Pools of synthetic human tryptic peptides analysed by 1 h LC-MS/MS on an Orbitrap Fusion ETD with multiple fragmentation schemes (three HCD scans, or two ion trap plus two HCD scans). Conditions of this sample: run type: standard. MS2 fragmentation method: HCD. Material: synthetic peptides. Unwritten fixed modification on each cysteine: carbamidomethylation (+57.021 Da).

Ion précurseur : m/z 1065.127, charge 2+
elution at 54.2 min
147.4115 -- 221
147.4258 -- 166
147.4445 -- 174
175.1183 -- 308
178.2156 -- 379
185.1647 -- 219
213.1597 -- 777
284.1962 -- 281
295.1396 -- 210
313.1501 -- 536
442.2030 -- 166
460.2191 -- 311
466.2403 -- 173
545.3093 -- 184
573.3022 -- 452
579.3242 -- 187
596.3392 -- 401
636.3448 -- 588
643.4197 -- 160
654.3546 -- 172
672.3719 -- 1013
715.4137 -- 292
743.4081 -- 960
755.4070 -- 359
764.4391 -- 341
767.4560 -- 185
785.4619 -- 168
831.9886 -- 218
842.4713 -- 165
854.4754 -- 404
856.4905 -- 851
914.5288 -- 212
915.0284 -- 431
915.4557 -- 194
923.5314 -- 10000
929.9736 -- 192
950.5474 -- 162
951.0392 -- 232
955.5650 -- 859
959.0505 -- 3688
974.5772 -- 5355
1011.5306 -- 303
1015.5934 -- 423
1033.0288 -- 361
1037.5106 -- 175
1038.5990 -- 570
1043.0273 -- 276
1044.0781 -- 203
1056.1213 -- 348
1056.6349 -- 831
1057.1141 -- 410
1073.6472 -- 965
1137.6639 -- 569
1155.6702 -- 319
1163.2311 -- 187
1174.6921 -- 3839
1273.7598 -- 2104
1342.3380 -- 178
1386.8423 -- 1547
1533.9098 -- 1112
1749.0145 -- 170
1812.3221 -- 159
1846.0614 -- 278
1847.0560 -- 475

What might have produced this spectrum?
VLAPSQFLVTVPIKGLAGYR
Confidence: 0.99

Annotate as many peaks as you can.
175.1183 (y1), 466.2403 (y4), 579.3242 (y5), 636.3448 (y6), 764.4391 (y7), 974.5772 (y9), 1073.6472 (y10), 1174.6921 (y11), 1273.7598 (y12), 1386.8423 (y13), 1533.9098 (y14), 767.4560 (y14²⁺), 1749.0145 (y16), 1846.0614 (y17), 923.5314 (y17²⁺), 959.0505 (y18²⁺), 1015.5934 (y19²⁺), 213.1597 (b2), 284.1962 (b3), 596.3392 (b6), 743.4081 (b7), 856.4905 (b8), 955.5650 (b9), 1155.6702 (b11), 914.5288 (y17-H2O²⁺), 1038.5990 (b10-H2O), 1137.6639 (b11-H2O), 185.1647 (a2), 715.4137 (a7), 1056.1213 (precursor-H2O²⁺), 295.1396 (internal PSQ-H2O), 313.1501 (internal PSQ), 460.2191 (internal PSQF), 573.3022 (internal PSQFL), 672.3719 (internal PSQFLV), 915.0284 (y17-H2O²⁺+i), 1847.0560 (y17+i)